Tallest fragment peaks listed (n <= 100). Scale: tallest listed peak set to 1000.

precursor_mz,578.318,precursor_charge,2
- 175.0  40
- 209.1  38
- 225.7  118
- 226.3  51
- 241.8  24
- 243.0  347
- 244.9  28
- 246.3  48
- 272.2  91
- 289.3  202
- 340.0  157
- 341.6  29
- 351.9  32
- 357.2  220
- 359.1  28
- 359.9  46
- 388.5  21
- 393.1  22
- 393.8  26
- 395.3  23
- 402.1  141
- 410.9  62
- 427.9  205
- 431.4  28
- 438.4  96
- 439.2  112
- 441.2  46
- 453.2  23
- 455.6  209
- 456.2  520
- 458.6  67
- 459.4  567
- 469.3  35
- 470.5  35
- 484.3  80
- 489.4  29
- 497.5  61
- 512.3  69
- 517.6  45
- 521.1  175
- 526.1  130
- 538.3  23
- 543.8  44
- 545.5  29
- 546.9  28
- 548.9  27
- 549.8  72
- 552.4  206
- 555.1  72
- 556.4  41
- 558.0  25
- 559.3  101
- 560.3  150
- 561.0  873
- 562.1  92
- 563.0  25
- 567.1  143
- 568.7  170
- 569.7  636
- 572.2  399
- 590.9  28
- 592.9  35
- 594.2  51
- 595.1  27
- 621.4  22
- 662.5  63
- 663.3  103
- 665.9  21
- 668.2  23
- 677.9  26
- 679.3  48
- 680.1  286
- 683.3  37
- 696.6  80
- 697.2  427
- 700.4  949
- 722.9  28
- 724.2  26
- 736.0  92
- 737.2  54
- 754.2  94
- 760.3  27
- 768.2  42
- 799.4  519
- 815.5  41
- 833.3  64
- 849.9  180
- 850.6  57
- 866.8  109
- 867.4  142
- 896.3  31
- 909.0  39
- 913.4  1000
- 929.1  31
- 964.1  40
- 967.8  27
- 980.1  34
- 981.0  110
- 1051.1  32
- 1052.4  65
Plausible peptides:
1. NQNVQLGLNR (0.99)
Theoretical neutral mass: 1154.6156 Da | Source protein: Penicillin-binding protein 1A (C8U37_10786, A0A2T5ILL5) | Species: Trichococcus patagoniensis | Observed mass: 1154.621 Da | Residues whose order the peaks leave open: N1-Q2
Fragment assignments: 175.0 is y1 +R | 289.3 is y2 +N | 402.1 is y3 +L | 459.4 is y4 +G | 572.2 is y5 +L | 700.4 is y6 +Q | 799.4 is y7 +V | 913.4 is y8 +N | 243.0 is b2 +NQ | 357.2 is b3 +N | 456.2 is b4 +V | 697.2 is b6 +QL | 754.2 is b7 +G | 867.4 is b8 +L | 272.2 is y2-NH3 | 441.2 is y4-H2O | 340.0 is b3-NH3 | 439.2 is b4-NH3 | 567.1 is b5-NH3 | 679.3 is b6-H2O | 569.7 is prec-H2O++

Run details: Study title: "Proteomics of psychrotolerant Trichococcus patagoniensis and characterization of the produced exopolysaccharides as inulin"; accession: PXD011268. The sample derives from Trichococcus patagoniensis. Sample conditions: strain: DSM 18806T; material: cells; treatment: growth at 0 °C; extract: French press lysate, in-gel tryptic digest; fraction: gel slice a. The proteins had been digested by trypsin. Instrument: LTQ Orbitrap (fragmentation by CID). Fragment masses are of low resolution, good to about 0.5 m/z.